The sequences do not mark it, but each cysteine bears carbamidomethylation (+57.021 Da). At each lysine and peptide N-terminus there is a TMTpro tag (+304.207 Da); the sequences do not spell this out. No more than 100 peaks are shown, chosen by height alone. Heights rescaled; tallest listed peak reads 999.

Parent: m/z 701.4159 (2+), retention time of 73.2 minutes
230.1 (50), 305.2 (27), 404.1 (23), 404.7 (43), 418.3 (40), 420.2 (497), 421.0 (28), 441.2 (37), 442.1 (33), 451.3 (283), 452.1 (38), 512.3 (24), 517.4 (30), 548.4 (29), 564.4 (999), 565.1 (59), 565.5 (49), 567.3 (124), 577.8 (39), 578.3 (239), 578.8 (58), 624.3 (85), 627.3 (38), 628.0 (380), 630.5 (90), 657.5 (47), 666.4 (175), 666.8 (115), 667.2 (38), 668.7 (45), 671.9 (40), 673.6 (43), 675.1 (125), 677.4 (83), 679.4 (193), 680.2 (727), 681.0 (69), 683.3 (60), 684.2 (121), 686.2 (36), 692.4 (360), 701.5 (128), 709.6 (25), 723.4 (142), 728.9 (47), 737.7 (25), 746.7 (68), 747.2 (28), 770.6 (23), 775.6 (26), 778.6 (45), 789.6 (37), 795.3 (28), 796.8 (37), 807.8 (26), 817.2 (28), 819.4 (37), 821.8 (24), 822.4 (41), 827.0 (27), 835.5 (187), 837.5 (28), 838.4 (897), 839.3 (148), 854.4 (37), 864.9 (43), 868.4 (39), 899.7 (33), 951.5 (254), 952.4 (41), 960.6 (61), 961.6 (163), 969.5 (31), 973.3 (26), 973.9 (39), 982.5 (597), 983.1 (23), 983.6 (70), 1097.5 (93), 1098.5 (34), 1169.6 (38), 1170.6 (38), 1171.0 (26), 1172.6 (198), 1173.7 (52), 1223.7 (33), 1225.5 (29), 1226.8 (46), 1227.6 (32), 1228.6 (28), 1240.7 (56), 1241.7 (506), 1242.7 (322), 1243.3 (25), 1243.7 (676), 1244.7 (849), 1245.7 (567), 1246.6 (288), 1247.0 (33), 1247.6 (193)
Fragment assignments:
* 420.2 = b1
* 451.3 = y1
* 564.4 = y2
* 567.3 = b2
* 624.3 = b3
* 679.4 = y3
* 692.4 = precursor-18^2+
* 723.4 = b4
* 778.6 = y4
* 835.5 = y5
* 838.4 = b5
* 839.3 = b5 isotope
* 951.5 = b6
* 952.4 = b6 isotope
* 982.5 = y6
Putative peptide: DFGVDLK
Confidence in the match: near certain
Close rivals: none
PTMs: only the fixed ones; Formula: C52[13C]14H106N10[15N]4O18; Theoretical neutral mass: 1400.8161 Da; Precursor error: +0.8 ppm; Bond coverage: 6 of 6; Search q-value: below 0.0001; Source protein: CO dehydrogenase accessory protein CooC (Nickel insertion) (KY5_4349c, A0A291QCY7); Position in protein: 204-210; Observed mass: 1400.817 Da; Order not fixed by the main ion series: none

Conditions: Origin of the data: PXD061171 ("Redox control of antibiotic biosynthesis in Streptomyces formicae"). Species: Streptomyces formicae. The sample: material: whole-cell biomass; medium: SFM agar; time: 5 days growth. The protease used was trypsin. Which instrument and fragmentation? Orbitrap Eclipse and CID. MS2 resolution: low (0.5 m/z tolerance).